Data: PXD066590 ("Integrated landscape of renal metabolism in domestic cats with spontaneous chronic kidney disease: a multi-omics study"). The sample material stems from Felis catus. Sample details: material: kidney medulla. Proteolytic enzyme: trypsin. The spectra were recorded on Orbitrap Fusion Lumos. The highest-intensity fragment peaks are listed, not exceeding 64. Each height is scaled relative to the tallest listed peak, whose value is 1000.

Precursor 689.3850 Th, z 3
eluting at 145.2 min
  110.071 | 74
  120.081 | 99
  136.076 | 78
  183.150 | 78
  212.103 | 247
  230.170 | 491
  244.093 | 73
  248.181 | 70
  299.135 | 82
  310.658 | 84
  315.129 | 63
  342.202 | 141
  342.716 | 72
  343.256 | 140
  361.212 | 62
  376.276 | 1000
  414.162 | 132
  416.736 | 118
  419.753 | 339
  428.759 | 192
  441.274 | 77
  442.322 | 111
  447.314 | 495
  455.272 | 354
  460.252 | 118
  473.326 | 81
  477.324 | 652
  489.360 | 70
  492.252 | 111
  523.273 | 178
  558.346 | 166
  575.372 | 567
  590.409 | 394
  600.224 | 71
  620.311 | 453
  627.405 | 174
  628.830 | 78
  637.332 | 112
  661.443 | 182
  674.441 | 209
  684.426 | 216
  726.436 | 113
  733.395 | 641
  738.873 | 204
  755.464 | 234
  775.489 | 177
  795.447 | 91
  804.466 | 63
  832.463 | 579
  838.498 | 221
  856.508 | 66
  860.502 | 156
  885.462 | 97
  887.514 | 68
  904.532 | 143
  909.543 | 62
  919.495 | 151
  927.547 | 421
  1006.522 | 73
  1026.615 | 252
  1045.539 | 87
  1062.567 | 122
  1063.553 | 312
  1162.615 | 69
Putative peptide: [+229.1629]-MMQLVSSGVENALTK[+229.1629]
Confidence: almost certain
Chemical formula: C83[13C]8H158N20[15N]2O27S2
Calculated mass: 2065.1317 Da
Explained intensity: 44%
Cleavages seen: 14 of 14
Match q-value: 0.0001
Species: Felis catus
Precursor neutral mass: 2065.133 Da
Order not fixed by the main ion series: none
What each peak is: y_1+ at 376.276, y_2+ at 477.324, y_3+ at 590.409, y_4+ at 661.443, y_5+ at 775.489, y_6+ at 904.532, b_1+ at 361.212, b_2+ at 492.252, b_3+ at 620.311, b_4+ at 733.395, b_5+ at 832.463, b_6+ at 919.495, b_7+ at 1006.522, b_8+ at 1063.553, b_9+ at 1162.615, b_8-H2O+ at 1045.539, a_5+ at 804.466, internal ENA at 315.129, whole tag at 230.170